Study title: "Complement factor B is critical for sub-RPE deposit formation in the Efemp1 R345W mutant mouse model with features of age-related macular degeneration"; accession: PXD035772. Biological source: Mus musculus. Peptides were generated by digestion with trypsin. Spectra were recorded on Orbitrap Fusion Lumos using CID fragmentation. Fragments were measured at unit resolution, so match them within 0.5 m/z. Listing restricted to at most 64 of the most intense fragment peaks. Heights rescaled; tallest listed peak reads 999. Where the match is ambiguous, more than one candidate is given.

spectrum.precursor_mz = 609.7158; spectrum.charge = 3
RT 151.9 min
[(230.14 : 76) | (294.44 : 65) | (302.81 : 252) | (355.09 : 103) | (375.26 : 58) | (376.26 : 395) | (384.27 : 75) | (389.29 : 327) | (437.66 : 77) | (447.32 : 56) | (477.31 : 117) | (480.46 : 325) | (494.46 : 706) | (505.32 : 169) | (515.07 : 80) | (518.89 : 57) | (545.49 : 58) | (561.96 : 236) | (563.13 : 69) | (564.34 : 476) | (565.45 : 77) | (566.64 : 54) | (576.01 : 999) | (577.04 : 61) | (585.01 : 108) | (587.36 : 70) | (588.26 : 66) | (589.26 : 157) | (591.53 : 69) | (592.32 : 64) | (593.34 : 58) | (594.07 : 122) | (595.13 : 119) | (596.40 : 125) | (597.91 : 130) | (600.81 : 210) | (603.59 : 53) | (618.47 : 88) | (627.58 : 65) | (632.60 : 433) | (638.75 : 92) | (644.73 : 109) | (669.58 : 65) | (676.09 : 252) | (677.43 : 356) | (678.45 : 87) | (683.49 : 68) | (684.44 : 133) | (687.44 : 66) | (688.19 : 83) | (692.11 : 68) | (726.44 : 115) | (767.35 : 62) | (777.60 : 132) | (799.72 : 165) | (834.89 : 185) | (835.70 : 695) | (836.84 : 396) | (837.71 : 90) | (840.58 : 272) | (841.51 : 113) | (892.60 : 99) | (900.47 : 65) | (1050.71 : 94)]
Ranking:
#1 [+229.1629]-K[+229.1629]W[+3.9949]PLYLSTK[+229.1629] (good, 90%)
Modifications: a TMT 6/10/11-plex tag on the N-terminus, a TMT 6/10/11-plex tag on K1, oxidation to kynurenine on W2 and a TMT 6/10/11-plex tag on K9 | Theoretical neutral mass: 1826.1274 Da | Mass error: -1.0 ppm | Source protein: Isocitrate dehydrogenase [NADP], mitochondrial (Idh2, P54071) | Neutral mass: 1826.126 Da | Order not shown by the fragments: P3-L4
Peaks accounted for:
[(230.14 : 76) "unknown" | (294.44 : 65) "b1^2" | (302.81 : 252) "unknown" | (355.09 : 103) "unknown" | (375.26 : 58) "unknown" | (376.26 : 395) "y1" | (384.27 : 75) "unknown" | (389.29 : 327) "b2^2" | (437.66 : 77) "unknown" | (447.32 : 56) "unknown" | (477.31 : 117) "y2" | (480.46 : 325) "unknown" | (494.46 : 706) "b4^2" | (505.32 : 169) "unknown" | (515.07 : 80) "unknown" | (518.89 : 57) "unknown" | (545.49 : 58) "unknown" | (561.96 : 236) "unknown" | (563.13 : 69) "unknown" | (564.34 : 476) "y3" | (565.45 : 77) "y3 iso1" | (566.64 : 54) "unknown" | (576.01 : 999) "b5^2" | (577.04 : 61) "unknown" | (585.01 : 108) "unknown" | (587.36 : 70) "b1" | (588.26 : 66) "unknown" | (589.26 : 157) "unknown" | (591.53 : 69) "unknown" | (592.32 : 64) "unknown" | (593.34 : 58) "unknown" | (594.07 : 122) "unknown" | (595.13 : 119) "unknown" | (596.40 : 125) "unknown" | (597.91 : 130) "unknown" | (600.81 : 210) "unknown" | (603.59 : 53) "unknown" | (618.47 : 88) "unknown" | (627.58 : 65) "unknown" | (632.60 : 433) "b6^2" | (638.75 : 92) "unknown" | (644.73 : 109) "unknown" | (669.58 : 65) "unknown" | (676.09 : 252) "b7^2" | (677.43 : 356) "y4" | (678.45 : 87) "y4 iso1" | (683.49 : 68) "unknown" | (684.44 : 133) "unknown" | (687.44 : 66) "unknown" | (688.19 : 83) "unknown" | (692.11 : 68) "unknown" | (726.44 : 115) "b8^2" | (767.35 : 62) "unknown" | (777.60 : 132) "b2" | (799.72 : 165) "unknown" | (834.89 : 185) "unknown" | (835.70 : 695) "unknown" | (836.84 : 396) "unknown" | (837.71 : 90) "unknown" | (840.58 : 272) "y5" | (841.51 : 113) "y5 iso1" | (892.60 : 99) "unknown" | (900.47 : 65) "unknown" | (1050.71 : 94) "y7"]